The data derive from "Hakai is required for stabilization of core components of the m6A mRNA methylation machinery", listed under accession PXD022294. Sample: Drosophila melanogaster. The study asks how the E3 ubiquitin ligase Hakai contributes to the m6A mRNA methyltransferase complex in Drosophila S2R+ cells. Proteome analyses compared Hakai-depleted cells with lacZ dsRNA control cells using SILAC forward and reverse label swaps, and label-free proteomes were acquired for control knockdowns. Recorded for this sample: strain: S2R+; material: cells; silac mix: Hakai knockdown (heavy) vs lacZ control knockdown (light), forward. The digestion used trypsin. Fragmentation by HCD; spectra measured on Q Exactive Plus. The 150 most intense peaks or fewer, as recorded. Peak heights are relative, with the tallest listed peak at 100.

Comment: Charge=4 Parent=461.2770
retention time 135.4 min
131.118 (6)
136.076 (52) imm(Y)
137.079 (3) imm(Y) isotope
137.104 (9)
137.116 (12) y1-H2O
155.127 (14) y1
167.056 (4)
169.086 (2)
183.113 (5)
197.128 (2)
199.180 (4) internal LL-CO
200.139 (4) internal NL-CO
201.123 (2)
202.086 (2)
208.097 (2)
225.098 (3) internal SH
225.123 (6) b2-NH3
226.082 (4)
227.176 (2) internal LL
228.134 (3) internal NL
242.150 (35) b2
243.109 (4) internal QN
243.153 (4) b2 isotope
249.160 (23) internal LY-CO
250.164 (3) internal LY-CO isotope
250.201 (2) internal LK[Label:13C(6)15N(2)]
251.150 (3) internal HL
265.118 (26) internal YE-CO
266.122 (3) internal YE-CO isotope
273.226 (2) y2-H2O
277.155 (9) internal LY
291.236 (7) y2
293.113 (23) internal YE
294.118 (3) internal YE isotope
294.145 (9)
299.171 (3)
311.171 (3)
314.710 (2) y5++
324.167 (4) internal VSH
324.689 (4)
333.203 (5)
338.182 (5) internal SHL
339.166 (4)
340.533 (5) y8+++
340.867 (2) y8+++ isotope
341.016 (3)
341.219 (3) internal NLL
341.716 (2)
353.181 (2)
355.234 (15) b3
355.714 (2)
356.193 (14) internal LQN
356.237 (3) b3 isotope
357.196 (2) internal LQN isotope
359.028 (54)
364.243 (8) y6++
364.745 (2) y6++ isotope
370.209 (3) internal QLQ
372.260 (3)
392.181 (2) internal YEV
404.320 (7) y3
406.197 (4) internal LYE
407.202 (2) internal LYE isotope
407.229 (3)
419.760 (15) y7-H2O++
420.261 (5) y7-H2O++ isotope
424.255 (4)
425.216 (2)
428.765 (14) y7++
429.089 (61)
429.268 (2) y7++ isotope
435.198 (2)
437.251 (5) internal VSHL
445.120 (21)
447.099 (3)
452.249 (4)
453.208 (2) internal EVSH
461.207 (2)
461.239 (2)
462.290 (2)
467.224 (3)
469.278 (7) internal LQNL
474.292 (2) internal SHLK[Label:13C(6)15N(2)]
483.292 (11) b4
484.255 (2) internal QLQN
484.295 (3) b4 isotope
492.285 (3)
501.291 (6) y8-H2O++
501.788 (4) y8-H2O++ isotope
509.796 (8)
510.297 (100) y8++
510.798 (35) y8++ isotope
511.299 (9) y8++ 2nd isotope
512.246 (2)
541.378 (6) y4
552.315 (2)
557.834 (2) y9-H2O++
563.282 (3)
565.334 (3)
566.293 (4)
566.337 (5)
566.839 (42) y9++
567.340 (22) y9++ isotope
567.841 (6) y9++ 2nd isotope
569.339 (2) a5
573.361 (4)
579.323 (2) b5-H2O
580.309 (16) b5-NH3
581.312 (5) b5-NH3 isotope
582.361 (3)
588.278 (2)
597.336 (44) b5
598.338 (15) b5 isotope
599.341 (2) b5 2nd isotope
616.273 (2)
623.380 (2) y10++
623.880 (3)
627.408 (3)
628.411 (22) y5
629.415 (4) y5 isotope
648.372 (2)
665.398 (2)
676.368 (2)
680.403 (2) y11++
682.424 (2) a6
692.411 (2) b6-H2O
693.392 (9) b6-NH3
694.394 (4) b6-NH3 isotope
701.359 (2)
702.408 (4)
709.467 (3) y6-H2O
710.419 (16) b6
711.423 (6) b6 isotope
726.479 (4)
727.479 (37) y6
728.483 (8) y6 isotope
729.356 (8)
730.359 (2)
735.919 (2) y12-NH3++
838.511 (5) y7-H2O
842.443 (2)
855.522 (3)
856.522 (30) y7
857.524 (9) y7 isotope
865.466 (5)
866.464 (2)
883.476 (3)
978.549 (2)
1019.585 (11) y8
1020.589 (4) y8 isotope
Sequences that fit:
* LQLQNLLYEVSHLK[Label:13C(6)15N(2)]K[Label:13C(6)15N(2)]	99%
Modified residues: a heavy SILAC label on K14 and a heavy SILAC label on K15
Theoretical neutral mass: 1841.0746 Da
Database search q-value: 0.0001
Protein: THO complex subunit 5 (thoc5, Q9W1F4)
Residues: 73-87